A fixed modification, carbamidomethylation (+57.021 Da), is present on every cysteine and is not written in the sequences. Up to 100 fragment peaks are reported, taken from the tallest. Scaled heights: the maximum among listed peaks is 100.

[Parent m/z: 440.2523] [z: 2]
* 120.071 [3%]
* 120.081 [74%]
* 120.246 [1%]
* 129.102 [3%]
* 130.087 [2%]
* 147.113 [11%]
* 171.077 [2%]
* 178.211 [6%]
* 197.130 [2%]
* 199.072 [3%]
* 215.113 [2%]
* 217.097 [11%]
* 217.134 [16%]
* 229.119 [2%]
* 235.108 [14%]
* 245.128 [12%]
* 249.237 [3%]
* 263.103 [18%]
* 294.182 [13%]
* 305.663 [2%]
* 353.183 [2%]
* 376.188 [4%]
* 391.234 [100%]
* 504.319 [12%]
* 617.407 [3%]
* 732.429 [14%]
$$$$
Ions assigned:
* 147.113 = y1 +K
* 294.182 = y2 +F
* 391.234 = y3 +P
* 504.319 = y4 +I
* 617.407 = y5 +L
* 732.429 = y6 +D
* 263.103 = b2 +FD
* 376.188 = b3 +L
* 129.102 = y1-H2O
* 130.087 = y1-NH3
* 235.108 = a2
* 217.134 = PF-CO internal
* 229.119 = DL internal
* 245.128 = PF internal
* 120.081 = imm. F
Interpretation: FDLIPFK
Probability: 99%
Calculated monoisotopic mass: 878.4902 Da | Error: -0.2 ppm | Share of listed intensity explained: 89% | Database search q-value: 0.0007 | Observed mass: 878.490 Da

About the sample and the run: Species listed for the study: Spodoptera frugiperda and Trichoplusia ni. Recorded for this sample: strain: High Five; material: cells; extract: tryptic peptides, high pH reversed-phase prefractionated; method: MaxQuant Andromeda peak list, HCD FTMS. Digest: trypsin. Charge deconvolution was applied to those fragments whose charge was readable.